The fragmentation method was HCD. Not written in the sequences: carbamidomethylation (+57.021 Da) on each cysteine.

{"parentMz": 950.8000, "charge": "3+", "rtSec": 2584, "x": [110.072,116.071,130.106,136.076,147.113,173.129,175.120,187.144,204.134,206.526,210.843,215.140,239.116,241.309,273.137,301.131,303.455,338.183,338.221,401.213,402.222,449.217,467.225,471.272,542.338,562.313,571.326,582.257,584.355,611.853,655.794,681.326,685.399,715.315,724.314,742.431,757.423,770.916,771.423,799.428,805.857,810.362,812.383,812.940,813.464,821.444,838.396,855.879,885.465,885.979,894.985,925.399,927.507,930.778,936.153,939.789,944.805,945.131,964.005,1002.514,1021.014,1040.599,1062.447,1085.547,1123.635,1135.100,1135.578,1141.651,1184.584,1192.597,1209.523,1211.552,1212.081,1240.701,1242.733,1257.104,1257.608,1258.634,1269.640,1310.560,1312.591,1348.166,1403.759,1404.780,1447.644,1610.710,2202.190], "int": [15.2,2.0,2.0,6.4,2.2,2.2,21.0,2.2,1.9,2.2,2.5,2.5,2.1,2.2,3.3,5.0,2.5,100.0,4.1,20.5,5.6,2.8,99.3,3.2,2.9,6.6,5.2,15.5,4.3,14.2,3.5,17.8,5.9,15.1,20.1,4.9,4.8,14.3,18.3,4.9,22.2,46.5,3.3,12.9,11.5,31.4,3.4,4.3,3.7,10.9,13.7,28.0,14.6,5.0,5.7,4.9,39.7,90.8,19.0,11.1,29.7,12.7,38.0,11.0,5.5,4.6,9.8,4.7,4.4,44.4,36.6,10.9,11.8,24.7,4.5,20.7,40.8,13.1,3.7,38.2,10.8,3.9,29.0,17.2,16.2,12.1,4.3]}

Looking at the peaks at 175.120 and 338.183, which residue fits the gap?
It works out to 163.063, which fits tyrosine (Y) (residue mass 163.063).

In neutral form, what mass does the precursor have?
In daltons, 2849.378, from (m/z − 1.00728) × 3.

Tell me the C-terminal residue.
Arginine [R].

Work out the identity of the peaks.
| m/z | ion |
|---|---|
| 110.072 | H immonium |
| 136.076 | Y immonium |
| 175.120 | y1 |
| 187.144 | int LT-CO |
| 215.140 | int LT |
| 239.116 | int HT |
| 273.137 | int YH-CO |
| 301.131 | int YH |
| 338.183 | y2 |
| 449.217 | y3-H2O |
| 467.225 | y3 |
| 471.272 | b4 |
| 562.313 | b11-H2O++ |
| 571.326 | b11++ |
| 582.257 | y4 |
| 584.355 | b5 |
| 611.853 | b12-H2O++ |
| 655.794 | y10++ |
| 681.326 | y5 |
| 685.399 | b6 |
| 715.315 | y11-H2O++ |
| 724.314 | y11++ |
| 742.431 | b7 |
| 770.916 | b14++ |
| 771.423 | b14++ M+1 |
| 805.857 | y12++ |
| 810.362 | y6 |
| 812.940 | b15-NH3++ |
| 813.464 | b8 |
| 821.444 | b15++ |
| 885.979 | b16-H2O++ |
| 894.985 | b16++ |
| 925.399 | y7 |
| 927.507 | b9 |
| 944.805 | parent-H2O+++ |
| 945.131 | parent-NH3+++ |
| 1021.014 | b18++ |
| 1040.599 | b10 |
| 1062.447 | y8 |
| 1085.547 | b19++ |
| 1123.635 | b11-H2O |
| 1135.100 | b20++ |
| 1141.651 | b11 |
| 1192.597 | b21++ |
| 1209.523 | y9 |
| 1240.701 | b12 |
| 1257.104 | b22++ |
| 1257.608 | b22++ M+1 |
| 1310.560 | y10 |
| 1403.759 | b13 |
| 1447.644 | y11 |
| 1610.710 | y12 |

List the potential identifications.
RINSLTGANITVYHTFHDEVDEYR
ID confidence: 99%

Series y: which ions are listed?
y1, y2, y3, y4, y5, y6, y7, y8, y9, y10, y11 and y12.